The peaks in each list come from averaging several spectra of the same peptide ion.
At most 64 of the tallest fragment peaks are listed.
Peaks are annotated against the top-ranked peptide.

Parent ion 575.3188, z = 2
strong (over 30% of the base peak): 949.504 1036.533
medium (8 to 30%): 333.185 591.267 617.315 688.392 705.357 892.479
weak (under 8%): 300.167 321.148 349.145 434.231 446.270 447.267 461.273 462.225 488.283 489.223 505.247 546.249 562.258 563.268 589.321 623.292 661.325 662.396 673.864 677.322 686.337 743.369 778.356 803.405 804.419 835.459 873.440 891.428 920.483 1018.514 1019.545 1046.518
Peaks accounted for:
333.19 → y2
446.27 → y3
688.39 → y5
835.46 → y6
892.48 → y7
949.50 → y8
1036.53 → y9
462.23 → b5
1018.51 → y9-H2O
686.34 → b7-H2O
434.23 → a5
300.17 → internal LW
349.15 → internal SGGF
447.27 → y3 M+1
Proposed peptides:
#1 ISGGFLELWK - 99%
Formula: C56H84N12O14
Share of listed intensity explained: 66%

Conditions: Sample origin: Zea mays. The method of fragmentation was CID.